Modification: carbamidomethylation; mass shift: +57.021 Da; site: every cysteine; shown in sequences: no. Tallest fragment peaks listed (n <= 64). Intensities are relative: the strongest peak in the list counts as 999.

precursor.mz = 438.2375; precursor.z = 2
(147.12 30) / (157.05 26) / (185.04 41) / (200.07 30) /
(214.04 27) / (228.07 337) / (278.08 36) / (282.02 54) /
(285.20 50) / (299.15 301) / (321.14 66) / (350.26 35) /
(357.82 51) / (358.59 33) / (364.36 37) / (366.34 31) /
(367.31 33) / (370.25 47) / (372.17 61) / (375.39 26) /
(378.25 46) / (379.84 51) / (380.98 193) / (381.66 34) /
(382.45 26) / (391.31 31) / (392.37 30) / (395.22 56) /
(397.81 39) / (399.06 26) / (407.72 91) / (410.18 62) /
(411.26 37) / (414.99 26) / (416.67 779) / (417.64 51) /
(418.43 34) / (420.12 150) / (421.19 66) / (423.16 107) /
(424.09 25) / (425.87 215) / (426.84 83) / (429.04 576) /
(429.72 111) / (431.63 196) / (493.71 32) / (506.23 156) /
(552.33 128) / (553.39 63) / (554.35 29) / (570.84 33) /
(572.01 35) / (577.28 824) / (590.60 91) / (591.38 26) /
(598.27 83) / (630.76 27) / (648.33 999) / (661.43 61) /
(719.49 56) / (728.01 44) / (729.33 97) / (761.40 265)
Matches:
1. (+43.01)-ALAADLMK: very likely
Modified residues: carbamylation on the N-terminus; Formula: C37H66N10O12S; Mass error: +2.5 ppm; Explained intensity: 51%; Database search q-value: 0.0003; From protein: Fumarate hydratase class II (fumC, P07343); Location: 281-288; Protein's organism: Bacillus subtilis; Residues whose order the peaks leave open: none
Marked peaks:
y(1)+ 147.12
a(2)+ 200.07
b(2)+ 228.07
y(2)+ 278.08
b(3)+ 299.15
b(4)+ 370.25
y(3)+ 391.31
parent-H2O++ 429.04
y(4)+ 506.23
y(5)+ 577.28
b(6)+ 598.27
y(6)+ 648.33
b(7)+ 729.33
y(7)+ 761.40

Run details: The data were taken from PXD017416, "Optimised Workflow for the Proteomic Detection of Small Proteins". Sample species: Bacillus subtilis subsp. subtilis str. 168. The protease here was trypsin. MS2 fragmentation method: CID. Fragment tolerance: 0.5 m/z.